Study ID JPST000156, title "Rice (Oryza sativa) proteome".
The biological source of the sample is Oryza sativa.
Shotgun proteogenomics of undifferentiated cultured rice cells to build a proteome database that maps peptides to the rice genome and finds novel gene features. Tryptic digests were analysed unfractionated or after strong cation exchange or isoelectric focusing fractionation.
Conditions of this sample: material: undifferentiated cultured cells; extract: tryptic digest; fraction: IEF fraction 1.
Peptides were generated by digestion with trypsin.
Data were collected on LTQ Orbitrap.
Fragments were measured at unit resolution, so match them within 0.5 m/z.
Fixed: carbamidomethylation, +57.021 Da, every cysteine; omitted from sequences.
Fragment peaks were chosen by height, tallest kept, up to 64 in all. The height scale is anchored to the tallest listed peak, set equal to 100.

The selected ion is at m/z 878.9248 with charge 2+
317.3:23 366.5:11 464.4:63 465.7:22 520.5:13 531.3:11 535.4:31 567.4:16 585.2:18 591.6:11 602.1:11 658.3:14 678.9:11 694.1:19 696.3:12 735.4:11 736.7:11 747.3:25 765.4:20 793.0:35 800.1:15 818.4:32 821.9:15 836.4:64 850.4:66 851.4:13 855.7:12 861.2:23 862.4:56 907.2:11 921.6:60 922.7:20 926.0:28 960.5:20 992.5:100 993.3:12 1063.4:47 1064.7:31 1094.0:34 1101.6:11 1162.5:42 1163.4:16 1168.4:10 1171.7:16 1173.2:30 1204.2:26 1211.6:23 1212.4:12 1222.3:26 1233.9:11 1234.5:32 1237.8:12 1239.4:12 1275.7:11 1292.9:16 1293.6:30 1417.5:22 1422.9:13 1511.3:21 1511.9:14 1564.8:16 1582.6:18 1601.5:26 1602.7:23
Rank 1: YASDSAVAAADSLAFAAR, secure, 99%
Modifications: none | Calculated mass: 1755.8428 Da | Error: -4.4 ppm | Species: Oryza sativa
Labelled peaks:
992.5,y_10+
850.4,y_8+
836.4,b_9+
464.4,y_4+
921.6,y_9+
1063.4,y_11+
1162.5,y_12+
818.4,b_9-H2O+
535.4,y_5+
1293.6,b_14+
747.3,b_8-H2O+
317.3,y_3+
765.4,b_8+
922.7,y_9+ isotope
1582.6,b_17+
1163.4,y_12+ isotope
1564.8,b_17-H2O+
567.4,a_6+
1511.9,b_16+
851.4,y_8+ isotope
1233.9,y_13+
1275.7,b_14-H2O+
735.4,y_7+